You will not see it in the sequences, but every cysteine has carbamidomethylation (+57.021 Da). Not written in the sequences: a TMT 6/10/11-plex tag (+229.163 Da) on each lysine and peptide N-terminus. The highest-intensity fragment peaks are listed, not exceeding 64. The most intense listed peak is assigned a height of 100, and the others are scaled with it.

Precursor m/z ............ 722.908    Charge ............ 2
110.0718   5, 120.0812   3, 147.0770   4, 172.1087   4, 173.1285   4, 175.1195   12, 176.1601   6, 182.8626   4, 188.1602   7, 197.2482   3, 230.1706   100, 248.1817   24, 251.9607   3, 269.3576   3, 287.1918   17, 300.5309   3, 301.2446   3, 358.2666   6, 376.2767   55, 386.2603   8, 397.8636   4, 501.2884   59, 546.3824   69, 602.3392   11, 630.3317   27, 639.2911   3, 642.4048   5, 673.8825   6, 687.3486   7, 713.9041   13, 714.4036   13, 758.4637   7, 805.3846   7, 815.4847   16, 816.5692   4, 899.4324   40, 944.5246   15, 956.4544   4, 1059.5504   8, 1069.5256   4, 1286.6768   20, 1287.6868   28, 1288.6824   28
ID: GVDEGPDGLK
Estimated confidence: confident
Mods: only the fixed ones | Share of listed intensity explained: 71% | Source protein: Glycerol-3-phosphate dehydrogenase [NAD(+)] (GPD1, A0A669BHE3) | Organism: Oreochromis niloticus
Interpreted peaks:
110.0718   5 <?>, 120.0812   3 <?>, 147.0770   4 <?>, 172.1087   4 <?>, 173.1285   4 <?>, 175.1195   12 <?>, 176.1601   6 <?>, 182.8626   4 <?>, 188.1602   7 <?>, 197.2482   3 <?>, 230.1706   100 <whole tag>, 248.1817   24 <?>, 251.9607   3 <?>, 269.3576   3 <?>, 287.1918   17 <b1+>, 300.5309   3 <?>, 301.2446   3 <?>, 358.2666   6 <a2+>, 376.2767   55 <y1+>, 386.2603   8 <b2+>, 397.8636   4 <?>, 501.2884   59 <b3+>, 546.3824   69 <y3+>, 602.3392   11 <a4+>, 630.3317   27 <b4+>, 639.2911   3 <?>, 642.4048   5 <?>, 673.8825   6 <?>, 687.3486   7 <b5+>, 713.9041   13 <p-H2O++>, 714.4036   13 <p-H2O++ isotope>, 758.4637   7 <y5+>, 805.3846   7 <?>, 815.4847   16 <y6+>, 816.5692   4 <?>, 899.4324   40 <b7+>, 944.5246   15 <y7+>, 956.4544   4 <b8+>, 1059.5504   8 <y8+>, 1069.5256   4 <?>, 1286.6768   20 <?>, 1287.6868   28 <?>, 1288.6824   28 <?>

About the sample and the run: Biological source: Oreochromis niloticus niloticus. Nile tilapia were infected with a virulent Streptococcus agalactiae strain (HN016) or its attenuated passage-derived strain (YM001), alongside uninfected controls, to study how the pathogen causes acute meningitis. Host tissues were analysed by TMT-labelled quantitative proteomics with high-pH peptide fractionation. Sample conditions: fraction: 5. Proteolytic enzyme: trypsin. Which instrument and fragmentation? Q Exactive and HCD.